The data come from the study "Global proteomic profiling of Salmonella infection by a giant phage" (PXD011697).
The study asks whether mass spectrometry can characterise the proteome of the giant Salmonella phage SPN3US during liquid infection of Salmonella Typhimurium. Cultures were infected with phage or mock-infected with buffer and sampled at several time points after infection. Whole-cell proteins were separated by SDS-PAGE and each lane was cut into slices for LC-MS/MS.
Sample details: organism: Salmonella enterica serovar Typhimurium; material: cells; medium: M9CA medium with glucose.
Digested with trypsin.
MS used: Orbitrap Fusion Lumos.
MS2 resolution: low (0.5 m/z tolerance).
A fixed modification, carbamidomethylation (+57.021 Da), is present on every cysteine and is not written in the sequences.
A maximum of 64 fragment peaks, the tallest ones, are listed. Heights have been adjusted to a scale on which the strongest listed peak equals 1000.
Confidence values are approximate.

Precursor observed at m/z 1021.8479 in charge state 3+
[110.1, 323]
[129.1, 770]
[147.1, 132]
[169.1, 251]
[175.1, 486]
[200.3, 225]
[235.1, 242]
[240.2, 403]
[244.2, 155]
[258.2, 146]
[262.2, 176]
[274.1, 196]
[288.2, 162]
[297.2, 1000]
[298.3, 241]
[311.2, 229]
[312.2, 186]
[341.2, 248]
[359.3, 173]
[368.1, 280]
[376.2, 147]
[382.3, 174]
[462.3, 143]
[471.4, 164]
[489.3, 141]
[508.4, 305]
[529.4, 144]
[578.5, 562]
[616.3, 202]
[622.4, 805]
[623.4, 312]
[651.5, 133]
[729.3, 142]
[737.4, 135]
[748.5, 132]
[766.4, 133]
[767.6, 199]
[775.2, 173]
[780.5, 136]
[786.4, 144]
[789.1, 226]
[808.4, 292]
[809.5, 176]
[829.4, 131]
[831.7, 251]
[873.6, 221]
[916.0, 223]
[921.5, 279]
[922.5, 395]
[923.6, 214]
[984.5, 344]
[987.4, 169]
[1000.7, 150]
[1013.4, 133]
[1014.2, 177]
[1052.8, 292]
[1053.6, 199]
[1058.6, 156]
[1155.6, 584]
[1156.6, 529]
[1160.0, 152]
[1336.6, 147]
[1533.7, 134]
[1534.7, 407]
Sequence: GSLTCNLTIHGVQGHVAYPHLADNPVHR
Assignment confidence: 99%
Mods: only the fixed ones; Formula: C133H207N43O39S; Error: -1.3 ppm; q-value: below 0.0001; Stretches of unproven order: G1-L3, C5-L7, T8-I9, G11-A17, P25-H27
Peak annotations:
[110.1, 323] (immonium H)
[129.1, 770] (?)
[147.1, 132] (?)
[169.1, 251] (?)
[175.1, 486] (y1)
[200.3, 225] (?)
[235.1, 242] (?)
[240.2, 403] (b3-18)
[244.2, 155] (?)
[258.2, 146] (b3)
[262.2, 176] (?)
[274.1, 196] (?)
[288.2, 162] (?)
[297.2, 1000] (?)
[298.3, 241] (?)
[311.2, 229] (?)
[312.2, 186] (?)
[341.2, 248] (b4-18)
[359.3, 173] (b4)
[368.1, 280] (?)
[376.2, 147] (?)
[382.3, 174] (?)
[462.3, 143] (?)
[471.4, 164] (?)
[489.3, 141] (?)
[508.4, 305] (y4)
[529.4, 144] (?)
[578.5, 562] (y10^2)
[616.3, 202] (b6-17)
[622.4, 805] (y5)
[623.4, 312] (y5 iso1)
[651.5, 133] (?)
[729.3, 142] (b7-17)
[737.4, 135] (y6)
[748.5, 132] (?)
[766.4, 133] (?)
[767.6, 199] (?)
[775.2, 173] (?)
[780.5, 136] (?)
[786.4, 144] (?)
[789.1, 226] (?)
[808.4, 292] (y7)
[809.5, 176] (y7 iso1)
[829.4, 131] (?)
[831.7, 251] (?)
[873.6, 221] (b17^2)
[916.0, 223] (?)
[921.5, 279] (y8)
[922.5, 395] (?)
[923.6, 214] (?)
[984.5, 344] (y18^2)
[987.4, 169] (?)
[1000.7, 150] (?)
[1013.4, 133] (?)
[1014.2, 177] (?)
[1052.8, 292] (y19^2)
[1053.6, 199] (?)
[1058.6, 156] (y9)
[1155.6, 584] (y10)
[1156.6, 529] (y10 iso1)
[1160.0, 152] (y21^2)
[1336.6, 147] (?)
[1533.7, 134] (?)
[1534.7, 407] (?)